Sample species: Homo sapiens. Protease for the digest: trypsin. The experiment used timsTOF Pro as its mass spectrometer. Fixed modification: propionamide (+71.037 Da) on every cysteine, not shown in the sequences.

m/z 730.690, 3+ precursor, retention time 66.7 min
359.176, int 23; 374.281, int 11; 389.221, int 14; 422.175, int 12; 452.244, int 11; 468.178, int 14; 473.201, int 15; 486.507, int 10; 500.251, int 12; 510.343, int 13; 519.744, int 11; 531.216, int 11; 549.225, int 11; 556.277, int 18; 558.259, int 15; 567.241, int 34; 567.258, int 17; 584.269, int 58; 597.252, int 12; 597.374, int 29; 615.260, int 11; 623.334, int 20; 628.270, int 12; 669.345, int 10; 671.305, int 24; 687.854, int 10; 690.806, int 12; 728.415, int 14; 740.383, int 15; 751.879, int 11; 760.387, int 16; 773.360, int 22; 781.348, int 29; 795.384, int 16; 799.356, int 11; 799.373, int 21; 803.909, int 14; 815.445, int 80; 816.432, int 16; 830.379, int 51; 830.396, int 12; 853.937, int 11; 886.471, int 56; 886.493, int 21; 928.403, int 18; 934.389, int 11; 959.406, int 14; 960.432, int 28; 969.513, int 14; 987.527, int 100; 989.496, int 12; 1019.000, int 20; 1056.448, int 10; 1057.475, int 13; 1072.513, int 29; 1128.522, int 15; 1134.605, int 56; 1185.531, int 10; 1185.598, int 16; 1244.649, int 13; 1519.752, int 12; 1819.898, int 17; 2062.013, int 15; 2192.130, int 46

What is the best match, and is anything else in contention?
GPSENVSQEQFTASMSHLLK
Estimated probability: 99%

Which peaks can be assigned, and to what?
b5-NH3 = 468.18 | int. SQEQ = 473.20 | y4 = 510.34 | a6 = 556.28 | b6-NH3 = 567.24 | b6 = 584.27 | y5 = 597.37 | b7 = 671.31 | y6 = 728.42 | y13-NH3++ = 751.88 | y13++ = 760.39 | b8-H2O = 781.35 | y14-NH3++ = 795.38 | b8 = 799.36 | y14++ = 803.91 | y7 = 815.45 | y8 = 886.47 | b9 = 928.40 | y9-H2O = 969.51 | y9 = 987.53 | b10 = 1056.45 | y10 = 1134.61 | b11-H2O = 1185.53 | y11-H2O = 1244.65 | y13 = 1519.75 | y16 = 1819.90

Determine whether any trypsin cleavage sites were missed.
No site was missed.

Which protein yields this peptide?
MTOR-associated protein MEAK7 (MEAK7, Q6P9B6), residues 81 to 100.